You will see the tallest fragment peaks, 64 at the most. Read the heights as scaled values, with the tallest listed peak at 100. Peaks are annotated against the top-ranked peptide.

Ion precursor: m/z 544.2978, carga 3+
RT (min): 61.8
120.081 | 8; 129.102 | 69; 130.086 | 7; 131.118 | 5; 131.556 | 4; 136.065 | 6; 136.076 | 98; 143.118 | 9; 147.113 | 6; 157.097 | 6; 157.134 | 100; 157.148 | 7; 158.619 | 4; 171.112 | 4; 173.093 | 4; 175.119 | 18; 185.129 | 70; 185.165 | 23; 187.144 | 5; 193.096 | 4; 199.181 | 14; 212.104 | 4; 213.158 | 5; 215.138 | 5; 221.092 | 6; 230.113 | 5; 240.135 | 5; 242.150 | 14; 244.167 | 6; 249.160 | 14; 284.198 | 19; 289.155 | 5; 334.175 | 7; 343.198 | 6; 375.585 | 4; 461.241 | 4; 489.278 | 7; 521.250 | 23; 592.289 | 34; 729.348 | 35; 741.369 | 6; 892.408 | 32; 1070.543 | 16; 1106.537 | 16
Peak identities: 175.119 -> y(1) +R, 521.250 -> y(5), 592.289 -> y(6) +A, 729.348 -> y(7) +H, 892.408 -> y(8) +Y, 1106.537 -> y(10) +TL, 185.129 -> b(2) +AL, 284.198 -> b(3) +V, 157.134 -> a(2), 185.165 -> int LV-CO, 187.144 -> int TL-CO, 212.104 -> int QT-H2O, 213.158 -> int LV, 215.138 -> int TL, 230.113 -> int QT, 242.150 -> int LQ, 343.198 -> int LQT, 136.076 -> imm(Y)
Best match: ALVLQTLYHAGAMSR
Confidence: confident, 99%
Calculated monoisotopic mass: 1629.8661 Da
Bonds covered: 8 of 14
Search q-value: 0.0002

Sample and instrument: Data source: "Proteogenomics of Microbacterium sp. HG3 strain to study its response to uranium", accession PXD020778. The sample was taken from Microbacterium sp. Recorded for this sample: strain: HG3. Protease used: trypsin. Note that the instrument was Q Exactive HF.